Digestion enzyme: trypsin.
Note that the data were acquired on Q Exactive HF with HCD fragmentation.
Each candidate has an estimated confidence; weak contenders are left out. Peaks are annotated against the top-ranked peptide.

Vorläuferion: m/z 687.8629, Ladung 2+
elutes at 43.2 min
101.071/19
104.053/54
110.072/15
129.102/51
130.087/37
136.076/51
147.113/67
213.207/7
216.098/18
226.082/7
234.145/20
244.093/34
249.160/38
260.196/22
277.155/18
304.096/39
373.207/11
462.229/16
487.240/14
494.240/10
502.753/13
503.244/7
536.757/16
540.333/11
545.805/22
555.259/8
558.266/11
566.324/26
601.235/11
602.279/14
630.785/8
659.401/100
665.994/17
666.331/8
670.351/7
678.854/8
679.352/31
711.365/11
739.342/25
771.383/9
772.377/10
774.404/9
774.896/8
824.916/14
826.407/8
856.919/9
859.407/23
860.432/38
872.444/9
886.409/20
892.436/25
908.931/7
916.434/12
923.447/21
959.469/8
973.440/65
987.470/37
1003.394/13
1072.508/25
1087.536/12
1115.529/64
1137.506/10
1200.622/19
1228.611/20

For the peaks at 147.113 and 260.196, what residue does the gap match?
gap=113.083; residue=leucine or isoleucine (L/I); residue mass=113.084

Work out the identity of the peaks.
{"y1": 147.113, "y2": 260.196, "y10^2": 566.324, "b2": 244.093, "b6": 772.377, "b7": 859.407, "b8": 916.434, "b9": 987.470, "b9^2": 494.240, "b10": 1115.529, "b10^2": 558.266, "b11": 1228.611, "y1-H2O": 129.102, "y1-NH3": 130.087, "b2-H2O": 226.082, "a2": 216.098, "a9": 959.469, "a10": 1087.536, "a11": 1200.622, "prec-H2O^2": 678.854, "prec-NH3^2": 679.352, "internal RQMS": 503.244, "imm. Q": 101.071, "imm. M": 104.053}

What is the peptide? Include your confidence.
NEIRQMSGAQIK
How sure: 99%

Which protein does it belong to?
Poly(rC)-binding protein 1 (Pcbp1, P60335), residues 303 to 314; the same sequence is also encoded elsewhere (other genes: 2).

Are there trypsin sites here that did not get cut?
The number of missed sites is 1: after R4.

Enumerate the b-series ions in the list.
b2, b6, b7, b8, b9, b10 and b11.

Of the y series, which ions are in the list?
y1, y2 and y10.